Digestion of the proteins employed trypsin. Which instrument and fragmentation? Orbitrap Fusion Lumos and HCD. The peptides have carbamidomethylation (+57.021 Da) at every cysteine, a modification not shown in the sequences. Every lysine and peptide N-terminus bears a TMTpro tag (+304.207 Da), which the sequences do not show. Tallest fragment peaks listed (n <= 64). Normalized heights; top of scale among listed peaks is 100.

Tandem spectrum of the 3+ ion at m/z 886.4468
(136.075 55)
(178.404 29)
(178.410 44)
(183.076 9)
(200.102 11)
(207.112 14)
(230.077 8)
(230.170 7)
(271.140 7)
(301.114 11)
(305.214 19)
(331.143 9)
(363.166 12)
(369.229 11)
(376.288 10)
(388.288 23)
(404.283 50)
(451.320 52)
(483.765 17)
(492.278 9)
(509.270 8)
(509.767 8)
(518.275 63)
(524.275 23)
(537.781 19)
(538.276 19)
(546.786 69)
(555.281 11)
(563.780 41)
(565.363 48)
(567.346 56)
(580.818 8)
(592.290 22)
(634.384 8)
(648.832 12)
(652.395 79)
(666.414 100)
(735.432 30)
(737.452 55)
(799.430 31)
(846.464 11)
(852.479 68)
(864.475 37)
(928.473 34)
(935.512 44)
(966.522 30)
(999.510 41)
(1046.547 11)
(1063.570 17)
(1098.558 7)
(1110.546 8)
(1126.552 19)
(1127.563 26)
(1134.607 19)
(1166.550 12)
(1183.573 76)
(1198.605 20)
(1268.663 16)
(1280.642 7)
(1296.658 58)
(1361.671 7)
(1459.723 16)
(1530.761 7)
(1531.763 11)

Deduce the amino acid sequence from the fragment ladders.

The uncharged mass of the precursor at m/z 886.4468 (3+) is 2656.319 Da.

Take water plus a proton (19.018) as the start and read the y series from the C-terminus:
y1 451.320: +432.302 = K(+304.21)
y2 565.363: +114.043 = N
y3 652.395: +87.032 = S
y4 799.430: +147.035 = M(+15.99)
y5 928.473: +129.043 = E
y6 999.510: +71.037 = A
y7 1127.563: +128.053 = Q
y8 1198.605: +71.042 = A
y9 1361.671: +163.066 = Y
y11 1531.763: +170.092 = a gap that fits A + V, or G + L/I (order open)
From the final y ion to the whole peptide (MH+): 1125.56 = residues left unassigned

b-ion ladder, read starting at the N-terminus, from a single proton (1.007):
b1 404.283: +403.276 = V with the terminal +304.21
b2 567.346: +163.063 = Y
b3 666.414: +99.068 = V
b4 737.452: +71.038 = A
b5 852.479: +115.027 = D
b6 966.522: +114.043 = N
b7 1126.552: +160.030 = C(+57.02)
b8 1183.573: +57.021 = G
b9 1296.658: +113.085 = L/I
b10 1459.723: +163.065 = Y
b11 1530.761: +71.038 = A

The peptide in the match is VYVADNCGLYAQAEM[+15.9949]SNK, at 2656.312 Da by calculation. Caveat: nothing in these steps tells L from I.

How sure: 99%
Fragment annotation: 136.075 is imm. Y, 200.102 is int. AQ, 230.077 is int. DN, 271.140 is int. AQA, 301.114 is int. ADN, 305.214 is whole tag, 331.143 is int. CGL, 363.166 is int. YAQ, 376.288 is a1, 404.283 is b1, 451.320 is y1, 555.281 is y7-H2O(2+), 565.363 is y2, 567.346 is b2, 634.384 is y3-H2O, 652.395 is y3, 666.414 is b3, 735.432 is y4-CH4SO, 737.452 is b4, 799.430 is y4, 852.479 is b5, 864.475 is y5-CH4SO, 928.473 is y5, 935.512 is y6-CH4SO, 966.522 is b6, 999.510 is y6, 1063.570 is y7-CH4SO, 1098.558 is a7, 1110.546 is y7-NH3, 1126.552 is b7, 1127.563 is y7, 1134.607 is y8-CH4SO, 1166.550 is b8-NH3, 1183.573 is b8, 1198.605 is y8, 1268.663 is a9, 1296.658 is b9, 1361.671 is y9, 1459.723 is b10, 1530.761 is b11, 1531.763 is y11